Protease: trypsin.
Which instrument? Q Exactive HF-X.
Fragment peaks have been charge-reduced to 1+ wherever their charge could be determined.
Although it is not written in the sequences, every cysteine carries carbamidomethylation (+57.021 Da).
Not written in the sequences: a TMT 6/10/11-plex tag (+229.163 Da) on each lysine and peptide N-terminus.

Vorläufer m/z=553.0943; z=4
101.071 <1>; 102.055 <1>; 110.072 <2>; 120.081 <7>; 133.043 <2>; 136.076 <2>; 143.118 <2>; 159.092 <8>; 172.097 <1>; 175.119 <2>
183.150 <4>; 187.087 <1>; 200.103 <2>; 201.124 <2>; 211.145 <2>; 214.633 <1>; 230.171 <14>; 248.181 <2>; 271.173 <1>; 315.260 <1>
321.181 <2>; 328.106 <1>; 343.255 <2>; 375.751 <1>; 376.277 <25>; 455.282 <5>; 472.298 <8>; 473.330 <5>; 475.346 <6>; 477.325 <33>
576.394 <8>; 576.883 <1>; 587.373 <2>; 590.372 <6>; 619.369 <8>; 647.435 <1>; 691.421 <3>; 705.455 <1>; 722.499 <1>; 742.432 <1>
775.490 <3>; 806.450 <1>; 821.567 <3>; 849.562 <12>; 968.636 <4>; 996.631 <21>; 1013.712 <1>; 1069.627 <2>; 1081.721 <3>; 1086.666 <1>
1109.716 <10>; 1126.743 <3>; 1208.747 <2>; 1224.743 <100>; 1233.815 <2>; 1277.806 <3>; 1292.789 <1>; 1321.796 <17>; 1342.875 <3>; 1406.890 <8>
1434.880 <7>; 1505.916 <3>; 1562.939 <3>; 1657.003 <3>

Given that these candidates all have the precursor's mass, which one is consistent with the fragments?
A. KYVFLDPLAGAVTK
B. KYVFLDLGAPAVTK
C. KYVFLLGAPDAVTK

A
Matched b and y ions: 14 for A, 10 for B and 9 for C.

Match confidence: secure
Annotation: y1 376.277; y2 477.325; y3 576.394; y4 647.435; y6 775.490; b2 2+ 375.751; b3 849.562; b4 996.631; b5 1109.716; b6 1224.743; b7 1321.796; b8 1434.880; b9 1505.916; b10 1562.939; a2 722.499; a3 821.567; a4 968.636; a5 1081.721; a8 1406.890; int(PL-CO) 183.150; int(AGA) 200.103; int(VT) 201.124; int(PL) 211.145; immonium F 120.081; immonium Y 136.076; tag ion 230.171